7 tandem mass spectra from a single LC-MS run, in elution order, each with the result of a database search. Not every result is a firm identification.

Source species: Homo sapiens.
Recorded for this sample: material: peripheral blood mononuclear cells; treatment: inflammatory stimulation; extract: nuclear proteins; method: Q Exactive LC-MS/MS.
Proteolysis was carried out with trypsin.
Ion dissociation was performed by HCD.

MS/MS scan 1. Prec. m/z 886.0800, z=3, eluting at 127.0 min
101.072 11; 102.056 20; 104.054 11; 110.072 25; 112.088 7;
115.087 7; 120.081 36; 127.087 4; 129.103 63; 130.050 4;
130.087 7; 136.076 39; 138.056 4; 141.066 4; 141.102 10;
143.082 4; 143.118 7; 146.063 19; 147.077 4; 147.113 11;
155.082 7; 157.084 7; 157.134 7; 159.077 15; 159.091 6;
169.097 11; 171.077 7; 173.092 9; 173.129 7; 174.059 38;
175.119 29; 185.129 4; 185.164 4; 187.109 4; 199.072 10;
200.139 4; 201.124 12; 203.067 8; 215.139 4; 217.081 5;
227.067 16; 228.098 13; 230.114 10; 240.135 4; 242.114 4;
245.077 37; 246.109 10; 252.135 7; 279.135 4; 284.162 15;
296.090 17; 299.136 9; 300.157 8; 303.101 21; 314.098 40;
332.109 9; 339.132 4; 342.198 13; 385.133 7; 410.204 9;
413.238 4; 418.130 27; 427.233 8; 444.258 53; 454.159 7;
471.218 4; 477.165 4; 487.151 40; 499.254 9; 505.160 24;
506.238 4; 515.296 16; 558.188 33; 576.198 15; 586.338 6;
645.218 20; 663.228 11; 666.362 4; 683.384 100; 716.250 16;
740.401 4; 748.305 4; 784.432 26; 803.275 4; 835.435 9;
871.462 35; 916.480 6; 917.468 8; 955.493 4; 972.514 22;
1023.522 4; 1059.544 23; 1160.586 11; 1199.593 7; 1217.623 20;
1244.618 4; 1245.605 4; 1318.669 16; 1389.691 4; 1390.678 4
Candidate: [Carbamyl]-M[Oxidation]EDSASASLSSAAATGTSTSTPAAPTAR
Certainty: 0.90
Precursor mass error: +9.5 ppm; Protein: Ribosomal L1 domain-containing protein 1 (RSL1D1, O76021); Residues the ladder does not order: M1-A13, P25-A27
Annotated peaks:
- 175.119: y1
- 444.258: y4
- 515.296: y5
- 586.338: y6
- 683.384: y7
- 342.198: y7²⁺
- 784.432: y8
- 871.462: y9
- 972.514: y10
- 1059.544: y11
- 1160.586: y12
- 1217.623: y13
- 1318.669: y14
- 1389.691: y15
- 427.233: y4-NH3
- 666.362: y7-NH3
- 955.493: y10-NH3
- 1199.593: y13-H2O
- 1023.522: y23-H2O²⁺
- 228.098: int(SAS-H2O)
- 230.114: int(ASA)
- 240.135: int(PAA)
- 246.109: int(SAS)
- 314.098: int(EDS-H2O)
- 332.109: int(EDS)
- 102.056: immonium E
- 104.054: immonium M
- 112.088: immonium R-NH3

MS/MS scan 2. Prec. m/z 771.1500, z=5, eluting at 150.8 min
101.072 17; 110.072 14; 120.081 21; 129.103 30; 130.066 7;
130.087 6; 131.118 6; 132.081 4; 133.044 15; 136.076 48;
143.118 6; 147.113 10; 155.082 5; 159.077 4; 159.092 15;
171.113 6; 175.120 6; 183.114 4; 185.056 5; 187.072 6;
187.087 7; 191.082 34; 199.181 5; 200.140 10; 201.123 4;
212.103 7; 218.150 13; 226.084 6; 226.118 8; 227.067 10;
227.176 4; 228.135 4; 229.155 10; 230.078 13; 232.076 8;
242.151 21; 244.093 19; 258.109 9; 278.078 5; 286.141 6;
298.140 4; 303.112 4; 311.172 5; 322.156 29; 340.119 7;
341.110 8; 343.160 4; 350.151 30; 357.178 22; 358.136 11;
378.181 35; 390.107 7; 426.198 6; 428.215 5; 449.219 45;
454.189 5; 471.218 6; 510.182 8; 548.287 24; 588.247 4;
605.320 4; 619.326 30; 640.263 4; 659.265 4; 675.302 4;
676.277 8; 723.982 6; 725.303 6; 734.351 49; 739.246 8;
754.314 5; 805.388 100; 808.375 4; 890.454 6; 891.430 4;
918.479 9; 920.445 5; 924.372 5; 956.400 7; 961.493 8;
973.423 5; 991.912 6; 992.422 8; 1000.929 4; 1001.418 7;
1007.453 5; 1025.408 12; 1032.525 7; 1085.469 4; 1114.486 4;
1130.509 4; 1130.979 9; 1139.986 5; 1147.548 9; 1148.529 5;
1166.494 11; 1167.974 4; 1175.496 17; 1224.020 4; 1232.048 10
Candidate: YWC[Carbamidomethyl]NDGKTPGAVNAC[Carbamidomethyl]HLSC[Carbamidomethyl]SALLQ[Deamidated]DNIADAVAC[Carbamidomethyl]AK
Certainty: 0.65
Close rivals: YWC[Carbamidomethyl]NDGKTPGAVNAC[Carbamidomethyl]HLSC[Carbamidomethyl]SALLQDN[Deamidated]IADAVAC[Carbamidomethyl]AK (confidence 0.20); YWC[Carbamidomethyl]NDGKTPGAVN[Deamidated]AC[Carbamidomethyl]HLSC[Carbamidomethyl]SALLQDNIADAVAC[Carbamidomethyl]AK (confidence 0.05); YWC[Carbamidomethyl]NDGKTPGAVNAC[Carbamidomethyl]HLSC[Carbamidomethyl]SALLQDNIADAVAC[Carbamidomethyl]AK at M+1 (confidence 0.05)
Protein: Lysozyme C (LYZ, P61626)
Annotated peaks, assuming the first:
- 147.113: y1
- 218.150: y2
- 378.181: y3
- 449.219: y4
- 548.287: y5
- 619.326: y6
- 734.351: y7
- 805.388: y8
- 918.479: y9
- 1032.525: y10
- 1147.548: y11
- 350.151: b2
- 510.182: b3
- 739.246: b5
- 924.372: b7
- 1025.408: b8
- 675.302: b12²⁺
- 1139.986: b20²⁺
- 1175.496: b21²⁺
- 1232.048: b22²⁺
- 129.103: y1-H2O
- 130.087: y1-NH3
- 200.140: y2-H2O
- 201.123: y2-NH3
- 1130.509: y11-NH3
- 1130.979: b20-H2O²⁺
- 1166.494: b21-H2O²⁺
- 322.156: a2
- 143.118: int(AV-CO)
- 155.082: int(PG)
- 159.077: int(SA)
- 171.113: int(AV)
- 187.072: int(AD)
- 199.181: int(LL-CO)
- 226.118: int(PGA)
- 227.176: int(LL)
- 228.135: int(NI)
- 230.078: int(ND)
- 232.076: int(AC[Carbamidomethyl])
- 242.151: int(AVA)
- 258.109: int(ADA)
- 286.141: int(DAV)
- 303.112: int(AC[Carbamidomethyl]A)
- 343.160: int(DNI)
- 357.178: int(ADAV)
- 390.107: int(C[Carbamidomethyl]ND)
- 110.072: immonium H
- 133.044: immonium C(cam)
- 136.076: immonium Y
- 159.092: immonium W

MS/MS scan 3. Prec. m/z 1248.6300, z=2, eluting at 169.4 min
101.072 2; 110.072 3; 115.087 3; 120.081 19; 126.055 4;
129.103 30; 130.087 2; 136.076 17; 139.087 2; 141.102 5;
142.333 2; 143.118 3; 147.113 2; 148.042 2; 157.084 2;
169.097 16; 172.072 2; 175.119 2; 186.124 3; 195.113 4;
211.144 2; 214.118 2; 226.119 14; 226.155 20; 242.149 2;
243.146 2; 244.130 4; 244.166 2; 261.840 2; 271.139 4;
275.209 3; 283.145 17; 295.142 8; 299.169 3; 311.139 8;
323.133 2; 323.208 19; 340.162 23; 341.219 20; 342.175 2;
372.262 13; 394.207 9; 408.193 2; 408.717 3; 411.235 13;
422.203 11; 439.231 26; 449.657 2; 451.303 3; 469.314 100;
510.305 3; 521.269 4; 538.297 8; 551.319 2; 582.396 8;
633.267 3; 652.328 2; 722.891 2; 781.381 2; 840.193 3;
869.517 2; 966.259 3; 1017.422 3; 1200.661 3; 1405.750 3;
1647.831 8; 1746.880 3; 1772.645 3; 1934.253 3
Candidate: YFPAGN[Deamidated]VVNEGFFEENVLPPKK
Certainty: 0.60
Close rivals: YFPAGNVVNEGFFEENVLPPKK at M+1 (confidence 0.30)
Protein: Golgi-associated plant pathogenesis-related protein 1 (GLIPR2, Q9H4G4)
Annotated peaks, assuming the first:
- 147.113: y1
- 275.209: y2
- 372.262: y3
- 469.314: y4
- 582.396: y5
- 1200.661: y10
- 1647.831: y14
- 311.139: b2
- 408.193: b3
- 129.103: y1-H2O
- 130.087: y1-NH3
- 451.303: y4-H2O
- 633.267: b6-H2O
- 283.145: a2
- 226.119: int(PAG)
- 323.208: int(PPK)
- 120.081: immonium F
- 136.076: immonium Y

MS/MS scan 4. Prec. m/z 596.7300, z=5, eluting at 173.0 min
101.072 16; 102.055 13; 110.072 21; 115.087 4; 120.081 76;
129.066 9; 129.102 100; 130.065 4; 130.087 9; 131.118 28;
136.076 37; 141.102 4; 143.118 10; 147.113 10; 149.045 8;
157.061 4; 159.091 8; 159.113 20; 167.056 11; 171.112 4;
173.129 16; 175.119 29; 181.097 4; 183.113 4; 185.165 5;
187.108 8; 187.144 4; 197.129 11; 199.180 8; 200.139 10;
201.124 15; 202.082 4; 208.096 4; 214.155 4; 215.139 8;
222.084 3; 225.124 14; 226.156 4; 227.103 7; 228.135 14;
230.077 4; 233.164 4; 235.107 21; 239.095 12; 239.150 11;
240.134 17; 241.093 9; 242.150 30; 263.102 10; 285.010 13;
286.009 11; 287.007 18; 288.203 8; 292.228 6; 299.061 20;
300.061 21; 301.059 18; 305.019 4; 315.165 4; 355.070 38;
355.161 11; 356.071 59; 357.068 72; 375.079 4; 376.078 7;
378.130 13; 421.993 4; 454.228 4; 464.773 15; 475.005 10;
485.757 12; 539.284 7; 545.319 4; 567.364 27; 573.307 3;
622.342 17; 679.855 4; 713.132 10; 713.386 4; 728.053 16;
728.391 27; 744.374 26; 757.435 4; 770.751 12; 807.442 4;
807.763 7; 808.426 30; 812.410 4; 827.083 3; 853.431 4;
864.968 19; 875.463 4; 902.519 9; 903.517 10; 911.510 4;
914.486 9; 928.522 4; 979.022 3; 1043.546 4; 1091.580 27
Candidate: LQLSVQKPEQVIKEDVSELRNELQR at M+1
Certainty: 0.50
Close rivals: LQLSVQKPEQ[Deamidated]VIKEDVSELRNELQR (confidence 0.25); LQLSVQ[Deamidated]KPEQVIKEDVSELRNELQR (confidence 0.10)
Protein: Mediator of RNA polymerase II transcription subunit 28 (MED28, Q9H204)
Annotated peaks, assuming the first:
- 175.119: y1
- 928.522: y7
- 464.773: y7²⁺
- 622.342: y10²⁺
- 679.855: y11²⁺
- 744.374: y12²⁺
- 808.426: y13²⁺
- 539.284: y13³⁺
- 864.968: y14²⁺
- 914.486: y15²⁺
- 1091.580: y18²⁺
- 728.053: y18³⁺
- 770.751: y19³⁺
- 875.463: y22³⁺
- 242.150: b2
- 911.510: y7-NH3
- 225.124: b2-NH3
- 214.155: a2
- 101.072: immonium Q
- 102.055: immonium E
- 728.391: y18³⁺ iso1

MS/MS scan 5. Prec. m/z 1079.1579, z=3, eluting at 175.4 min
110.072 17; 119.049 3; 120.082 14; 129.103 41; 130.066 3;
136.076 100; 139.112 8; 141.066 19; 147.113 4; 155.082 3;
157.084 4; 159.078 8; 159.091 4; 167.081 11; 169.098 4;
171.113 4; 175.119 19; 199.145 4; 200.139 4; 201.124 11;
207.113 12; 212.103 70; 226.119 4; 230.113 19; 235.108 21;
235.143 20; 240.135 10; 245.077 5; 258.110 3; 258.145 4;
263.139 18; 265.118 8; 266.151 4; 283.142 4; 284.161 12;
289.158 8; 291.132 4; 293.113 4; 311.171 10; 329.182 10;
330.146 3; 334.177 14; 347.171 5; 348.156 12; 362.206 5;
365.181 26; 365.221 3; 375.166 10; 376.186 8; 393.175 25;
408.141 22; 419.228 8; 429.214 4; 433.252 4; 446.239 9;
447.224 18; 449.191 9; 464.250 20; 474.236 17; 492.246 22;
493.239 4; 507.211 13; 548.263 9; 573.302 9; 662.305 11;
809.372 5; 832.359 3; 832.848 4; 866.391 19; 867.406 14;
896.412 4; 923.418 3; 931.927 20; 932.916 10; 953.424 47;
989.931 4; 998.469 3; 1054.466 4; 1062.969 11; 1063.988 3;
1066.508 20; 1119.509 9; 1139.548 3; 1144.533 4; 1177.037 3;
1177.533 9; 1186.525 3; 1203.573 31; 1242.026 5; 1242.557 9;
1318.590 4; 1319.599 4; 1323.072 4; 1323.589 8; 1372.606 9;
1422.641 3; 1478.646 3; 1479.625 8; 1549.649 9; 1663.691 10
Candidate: GTAYVVYEDIFDAKNAC[Carbamidomethyl]DHLSGFNVC[Carbamidomethyl]NR
Certainty: 0.99
Precursor mass error: +0.6 ppm; Protein: Splicing factor 3B subunit 6 (SF3B6, Q9Y3B4); Residues the ladder does not order: G1-T2, Y7-E8, F11-D12
Annotated peaks:
- 175.119: y1
- 289.158: y2
- 449.191: y3
- 548.263: y4
- 662.305: y5
- 809.372: y6
- 866.391: y7
- 953.424: y8
- 1066.508: y9
- 1203.573: y10
- 1318.590: y11
- 1478.646: y12
- 1549.649: y13
- 1663.691: y14
- 832.359: y14²⁺
- 896.412: y15²⁺
- 931.927: y16²⁺
- 1062.969: y18²⁺
- 1119.509: y19²⁺
- 1177.037: y20²⁺
- 1323.072: y22²⁺
- 1372.606: y23²⁺
- 159.078: b2
- 230.113: b3
- 393.175: b4
- 492.246: b5
- 1186.525: y10-NH3
- 923.418: y16-NH3²⁺
- 1054.466: y18-NH3²⁺
- 141.066: b2-H2O
- 212.103: b3-H2O
- 375.166: b4-H2O
- 474.236: b5-H2O
- 573.302: b6-H2O
- 365.181: a4
- 464.250: a5
- 199.145: int(VV)
- 200.139: int(AK)
- 201.124: int(LS)
- 207.113: int(AY-CO)
- 235.108: int(AY)
- 235.143: int(YV-CO)
- 240.135: int(LSG-H2O)
- 245.077: int(ED)
- 258.145: int(LSG)
- 263.139: int(YV)
- 265.118: int(YE-CO)
- 293.113: int(YE)
- 334.177: int(AYV)
- 362.206: int(YVV)
- 376.186: int(DIF)
- 408.141: int(YED)
- 447.224: int(IFDA)
- 507.211: int(VYED)
- 110.072: immonium H
- 120.082: immonium F
- 136.076: immonium Y
- 1177.533: y20²⁺ iso1
- 1319.599: y11 iso1

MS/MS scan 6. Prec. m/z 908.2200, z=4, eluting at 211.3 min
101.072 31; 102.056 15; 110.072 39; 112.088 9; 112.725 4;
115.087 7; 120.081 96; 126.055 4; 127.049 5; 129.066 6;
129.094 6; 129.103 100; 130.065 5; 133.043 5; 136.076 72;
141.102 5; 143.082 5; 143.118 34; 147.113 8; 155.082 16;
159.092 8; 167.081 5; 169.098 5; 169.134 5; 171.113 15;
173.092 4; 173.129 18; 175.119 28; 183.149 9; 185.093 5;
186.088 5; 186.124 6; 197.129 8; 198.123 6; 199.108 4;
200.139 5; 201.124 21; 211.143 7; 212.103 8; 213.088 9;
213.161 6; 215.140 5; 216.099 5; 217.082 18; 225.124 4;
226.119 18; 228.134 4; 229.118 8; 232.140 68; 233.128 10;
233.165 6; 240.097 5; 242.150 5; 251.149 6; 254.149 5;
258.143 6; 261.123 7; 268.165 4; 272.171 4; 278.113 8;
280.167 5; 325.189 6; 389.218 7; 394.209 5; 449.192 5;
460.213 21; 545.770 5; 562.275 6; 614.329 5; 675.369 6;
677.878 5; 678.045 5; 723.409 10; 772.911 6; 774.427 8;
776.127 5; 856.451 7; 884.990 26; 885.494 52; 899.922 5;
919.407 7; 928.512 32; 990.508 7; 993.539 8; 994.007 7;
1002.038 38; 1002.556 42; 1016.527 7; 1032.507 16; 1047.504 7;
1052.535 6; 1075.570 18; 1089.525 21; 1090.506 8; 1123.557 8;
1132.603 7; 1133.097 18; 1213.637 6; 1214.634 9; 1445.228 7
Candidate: GLPYKATENDIYNFFSPLNPVRVHIEIGPDGR at M+1
Certainty: 0.80
Close rivals: GLPYKATENDIYN[Deamidated]FFSPLNPVRVHIEIGPDGR (confidence 0.10)
Protein: Heterogeneous nuclear ribonucleoprotein F (HNRNPF, P52597)
Annotated peaks, assuming the first:
- 175.119: y1
- 232.140: y2
- 614.329: y6
- 856.451: y8
- 884.990: y16²⁺
- 928.512: y17²⁺
- 1002.038: y18²⁺
- 1075.570: y19²⁺
- 1132.603: y20²⁺
- 171.113: b2
- 268.165: b3
- 280.167: b5²⁺
- 1089.525: b10
- 993.539: y18-NH3²⁺
- 143.118: a2
- 325.189: int(PLN)
- 389.218: int(PYK)
- 102.056: immonium E
- 110.072: immonium H
- 112.088: immonium R-NH3
- 120.081: immonium F
- 136.076: immonium Y
- 885.494: y16²⁺ iso1
- 1133.097: y20²⁺ iso1

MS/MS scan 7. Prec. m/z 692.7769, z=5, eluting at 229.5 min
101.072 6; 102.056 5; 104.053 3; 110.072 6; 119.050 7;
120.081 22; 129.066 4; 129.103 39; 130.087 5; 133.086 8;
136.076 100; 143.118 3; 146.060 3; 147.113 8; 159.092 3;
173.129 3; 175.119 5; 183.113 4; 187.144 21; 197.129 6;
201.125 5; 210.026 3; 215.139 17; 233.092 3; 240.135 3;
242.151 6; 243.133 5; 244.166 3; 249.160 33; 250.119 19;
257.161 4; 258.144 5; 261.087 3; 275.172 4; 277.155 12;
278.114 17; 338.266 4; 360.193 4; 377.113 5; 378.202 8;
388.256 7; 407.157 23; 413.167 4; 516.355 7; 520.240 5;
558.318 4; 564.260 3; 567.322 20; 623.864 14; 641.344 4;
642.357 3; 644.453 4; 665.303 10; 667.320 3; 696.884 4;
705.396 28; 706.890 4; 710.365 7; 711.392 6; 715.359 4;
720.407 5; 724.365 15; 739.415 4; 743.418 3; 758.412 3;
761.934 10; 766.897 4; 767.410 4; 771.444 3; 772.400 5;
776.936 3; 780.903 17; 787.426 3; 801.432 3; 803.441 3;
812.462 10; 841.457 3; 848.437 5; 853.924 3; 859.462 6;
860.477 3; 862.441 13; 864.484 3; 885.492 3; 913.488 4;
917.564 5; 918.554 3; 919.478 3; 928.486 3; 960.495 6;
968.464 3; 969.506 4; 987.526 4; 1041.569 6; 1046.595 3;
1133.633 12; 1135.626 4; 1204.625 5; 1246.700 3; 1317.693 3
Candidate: NYEIKNEADRTLIYITLYISEC[Carbamidomethyl]LKKLQK
Certainty: 0.99
Precursor mass error: -0.1 ppm; Protein: Actin-related protein 2/3 complex subunit 3 (ARPC3, O15145); Residues the ladder does not order: N1-Y2, K5-L12, C22-L23
Annotated peaks:
- 147.113: y1
- 275.172: y2
- 388.256: y3
- 516.355: y4
- 644.453: y5
- 917.564: y7
- 1046.595: y8
- 1133.633: y9
- 567.322: y9²⁺
- 1246.700: y10
- 623.864: y10²⁺
- 705.396: y11²⁺
- 761.934: y12²⁺
- 812.462: y13²⁺
- 278.114: b2
- 407.157: b3
- 520.240: b4
- 724.365: b12²⁺
- 780.903: b13²⁺
- 862.441: b14²⁺
- 969.506: b16²⁺
- 848.437: b21³⁺
- 129.103: y1-H2O
- 130.087: y1-NH3
- 257.161: y2-H2O
- 258.144: y2-NH3
- 558.318: y9-H2O²⁺
- 696.884: y11-NH3²⁺
- 860.477: y14-NH3²⁺
- 261.087: b2-NH3
- 715.359: b12-H2O²⁺
- 772.400: b13-NH3²⁺
- 853.924: b14-NH3²⁺
- 960.495: b16-H2O²⁺
- 250.119: a2
- 173.129: int(IS-CO)
- 183.113: int(IS-H2O)
- 187.144: int(TL-CO)
- 197.129: int(TL-H2O)
- 201.125: int(IS)
- 215.139: int(TL)
- 242.151: int(LQ)
- 243.133: int(EI)
- 249.160: int(IY-CO)
- 277.155: int(IY)
- 360.193: int(YIT-H2O)
- 377.113: int(SEC[Carbamidomethyl])
- 378.202: int(YIT)
- 101.072: immonium Q
- 102.056: immonium E
- 136.076: immonium Y